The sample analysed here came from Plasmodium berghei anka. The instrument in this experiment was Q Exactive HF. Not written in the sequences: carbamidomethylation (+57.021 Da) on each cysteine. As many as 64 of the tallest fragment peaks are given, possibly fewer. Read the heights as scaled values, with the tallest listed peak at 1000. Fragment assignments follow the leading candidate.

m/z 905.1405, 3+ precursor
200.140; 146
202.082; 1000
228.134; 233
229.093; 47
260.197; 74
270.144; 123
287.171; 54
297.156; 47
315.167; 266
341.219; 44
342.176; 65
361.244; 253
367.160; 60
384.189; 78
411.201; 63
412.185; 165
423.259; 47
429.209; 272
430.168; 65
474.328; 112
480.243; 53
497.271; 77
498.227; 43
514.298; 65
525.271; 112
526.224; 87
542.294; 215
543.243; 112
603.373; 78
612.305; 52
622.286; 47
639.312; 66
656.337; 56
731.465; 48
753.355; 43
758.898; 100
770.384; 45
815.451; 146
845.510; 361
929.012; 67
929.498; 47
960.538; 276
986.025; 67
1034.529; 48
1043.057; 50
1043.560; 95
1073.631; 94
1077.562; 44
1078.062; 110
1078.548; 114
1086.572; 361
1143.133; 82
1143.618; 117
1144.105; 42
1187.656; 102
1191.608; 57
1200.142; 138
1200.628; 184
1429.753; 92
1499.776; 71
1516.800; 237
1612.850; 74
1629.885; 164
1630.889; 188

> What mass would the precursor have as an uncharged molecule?
Computed: 2712.400 Da. Method: (m/z − 1.00728) × 3.

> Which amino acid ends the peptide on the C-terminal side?
The residue is lysine (K).

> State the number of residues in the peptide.
The peptide is 24 residues long.

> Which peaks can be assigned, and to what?
y2 +IK at 260.197 | y3 +T at 361.244 | y4 +I at 474.328 | y5 +E at 603.373 | y6 +K at 731.465 | y7 +N at 845.510 | y7^2 at 423.259 | y8 +N(deam) at 960.538 | y9 +L at 1073.631 | y10 +N at 1187.656 | y12 +NQ at 1429.753 | y13 +S at 1516.800 | y13^2 at 758.898 | y14 +L at 1629.885 | y14^2 at 815.451 | y16^2 +NI at 929.012 | y17^2 +N at 986.025 | y18^2 +N at 1043.057 | y19^2 +S at 1086.572 | y21^2 +NI at 1200.142 | b2 +SN at 202.082 | b3 +I at 315.167 | b4 +N at 429.209 | b5 +I at 542.294 | y13-NH3 at 1499.776 | y14-NH3 at 1612.850 | y18-NH3^2 at 1034.529 | y19-H2O^2 at 1077.562 | y19-NH3^2 at 1078.062 | y21-NH3^2 at 1191.608 | b3-H2O at 297.156 | b4-H2O at 411.201 | b4-NH3 at 412.185 | b5-NH3 at 525.271 | b6-NH3 at 612.305 | a3 at 287.171 | a5 at 514.298 | internal-NI-CO at 200.140 | internal-NI at 228.134 | internal-NN at 229.093 | internal-INI at 341.219 | internal-NIN at 342.176 | internal-SNNN at 430.168 | y16^2 iso1 at 929.498 | y18^2 iso1 at 1043.560 | y19-NH3^2 iso1 at 1078.548 | y21^2 iso1 at 1200.628 | y14 iso1 at 1630.889

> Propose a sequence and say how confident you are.
SNINISNNNILSNQNLN(deam)NKEITIK
Match confidence: highly likely

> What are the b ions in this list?
b2, b3, b4 and b5.

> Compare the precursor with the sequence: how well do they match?
The calculated value is m/z 905.1420, and the resulting error is -1.7 ppm.